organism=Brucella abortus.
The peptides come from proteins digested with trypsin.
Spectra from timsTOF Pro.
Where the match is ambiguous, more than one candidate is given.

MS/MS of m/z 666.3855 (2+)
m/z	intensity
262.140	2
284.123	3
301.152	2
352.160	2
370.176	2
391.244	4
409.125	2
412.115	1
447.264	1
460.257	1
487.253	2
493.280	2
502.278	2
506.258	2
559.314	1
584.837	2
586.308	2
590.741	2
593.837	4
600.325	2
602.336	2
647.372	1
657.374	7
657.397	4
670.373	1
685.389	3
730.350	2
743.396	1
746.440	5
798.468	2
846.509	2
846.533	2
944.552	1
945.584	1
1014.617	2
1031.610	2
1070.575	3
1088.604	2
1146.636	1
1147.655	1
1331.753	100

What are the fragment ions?
y2 +DK	262.140
y4 +GK	447.264
y6 +LS	647.372
y7 +V	746.440
y10 +SVV	1031.610
y11 +D	1146.636
y12²⁺ +G	602.336
b3 +KGD	301.152
b5 +SV	487.253
b7 +VV	685.389
b8 +L	798.468
b3-NH3	284.123
b4-H2O	370.176
a7	657.397
prec-H2O²⁺	657.374
prec	1331.753

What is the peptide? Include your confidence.
KGDSVVVLSGKDK, 0.90